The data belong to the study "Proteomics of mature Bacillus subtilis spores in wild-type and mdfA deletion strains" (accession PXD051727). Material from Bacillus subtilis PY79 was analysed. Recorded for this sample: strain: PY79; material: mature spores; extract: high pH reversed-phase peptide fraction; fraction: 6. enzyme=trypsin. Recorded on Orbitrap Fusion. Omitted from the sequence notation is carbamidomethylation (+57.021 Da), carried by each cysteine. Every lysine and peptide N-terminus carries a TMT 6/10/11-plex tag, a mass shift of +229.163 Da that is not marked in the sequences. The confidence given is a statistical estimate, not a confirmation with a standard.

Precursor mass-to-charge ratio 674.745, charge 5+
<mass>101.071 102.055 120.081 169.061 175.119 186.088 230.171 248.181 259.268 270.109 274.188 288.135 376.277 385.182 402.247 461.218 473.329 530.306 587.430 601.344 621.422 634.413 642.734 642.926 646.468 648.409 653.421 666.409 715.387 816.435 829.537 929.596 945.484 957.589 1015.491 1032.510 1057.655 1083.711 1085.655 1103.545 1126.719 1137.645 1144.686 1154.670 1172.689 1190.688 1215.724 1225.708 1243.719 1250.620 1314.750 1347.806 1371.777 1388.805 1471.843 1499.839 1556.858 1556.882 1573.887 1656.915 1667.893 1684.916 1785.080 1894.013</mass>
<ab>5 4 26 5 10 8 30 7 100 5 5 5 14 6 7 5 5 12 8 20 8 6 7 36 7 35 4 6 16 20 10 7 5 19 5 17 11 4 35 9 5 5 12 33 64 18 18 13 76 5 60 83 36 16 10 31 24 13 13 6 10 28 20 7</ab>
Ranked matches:
1) KQNQQSAAGQGQFGTEFASETNAQQVR with an M+1 precursor (90%)
Modifications: only the fixed ones
Chemical formula: C136[13C]8H228N42[15N]2O49
Calculated monoisotopic mass: 3367.6911 Da
Explained intensity: 62%
Cleavages seen: 22 of 26
Precursor neutral mass: 3368.689 Da (M+1 peak)
Order not shown by the fragments: Q2-N3, F13-E16
Assignments:
ion	m/z
b7	1243.719
b6	1172.689
b8	1314.750
b9	1371.777
b5	1085.655
b6-18	1154.670
b10	1499.839
whole tag	230.171
b12	1684.916
imm(F)	120.081
b11	1556.858
y7	816.435
y5	601.344
b4	957.589
a7	1215.724
y9	1032.510
y6	715.387
b7-18	1225.708
y4	530.306
a6	1144.686
a5	1057.655
b3	829.537
b12-17	1667.893
y1	175.119
a10	1471.843
y10	1103.545
int(GQ)	186.088
b1	587.430
y3	402.247
a4	929.596
a12	1656.915
y11	1250.620
y2	274.188
int(QGQF)	461.218
y9-17	1015.491
y8	945.484
imm(Q)	101.071
imm(E)	102.055